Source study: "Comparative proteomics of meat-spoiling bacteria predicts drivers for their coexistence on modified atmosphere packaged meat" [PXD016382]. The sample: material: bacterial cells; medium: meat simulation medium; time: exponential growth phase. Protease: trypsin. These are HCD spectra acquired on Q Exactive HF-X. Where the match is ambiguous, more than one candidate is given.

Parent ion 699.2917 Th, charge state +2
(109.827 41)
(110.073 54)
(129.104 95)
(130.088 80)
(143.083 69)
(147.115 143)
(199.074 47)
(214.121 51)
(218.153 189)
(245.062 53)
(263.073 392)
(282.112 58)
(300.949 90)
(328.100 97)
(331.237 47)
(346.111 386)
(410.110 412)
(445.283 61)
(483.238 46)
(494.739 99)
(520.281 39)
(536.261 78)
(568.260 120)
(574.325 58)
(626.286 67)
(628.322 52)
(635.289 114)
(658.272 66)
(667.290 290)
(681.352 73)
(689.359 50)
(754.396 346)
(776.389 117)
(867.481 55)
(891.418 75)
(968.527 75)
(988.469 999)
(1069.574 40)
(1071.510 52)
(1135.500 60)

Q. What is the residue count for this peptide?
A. Peptide length = 12 residues.

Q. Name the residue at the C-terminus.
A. That is lysine (K).

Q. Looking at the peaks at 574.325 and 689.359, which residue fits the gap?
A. Gap: 115.034 | Match: aspartate (D) | Residue mass: 115.027

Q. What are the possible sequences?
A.
1. M[+15.9949]DM[+15.9949]PDSDENLAK (0.99)

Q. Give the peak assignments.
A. y1-H2O 129.10; y1-NH3 130.09; y1 147.12; b2-CH4SO 199.07; y2 218.15; b2-H2O 245.06; b2 263.07; y3 331.24; b3-CH4SO 346.11; b3 410.11; y4 445.28; y9²⁺ 494.74; y10-CH4SO²⁺ 536.26; y10²⁺ 568.26; y5 574.33; parent-CH4SO²⁺ 667.29; y6 689.36; y7 776.39; y8 891.42; y9 988.47; y10-CH4SO 1071.51; y10 1135.50

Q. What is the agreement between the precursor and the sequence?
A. That is an error of +14.4 ppm, since the calculated m/z is 699.2816.

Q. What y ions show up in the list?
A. y1, y2, y3, y4, y5, y6, y7, y8, y9 and y10.

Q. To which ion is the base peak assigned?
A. m/z 988.469 is due to y9, that is, the last 9 residues (PDSDENLAK), charge 1+.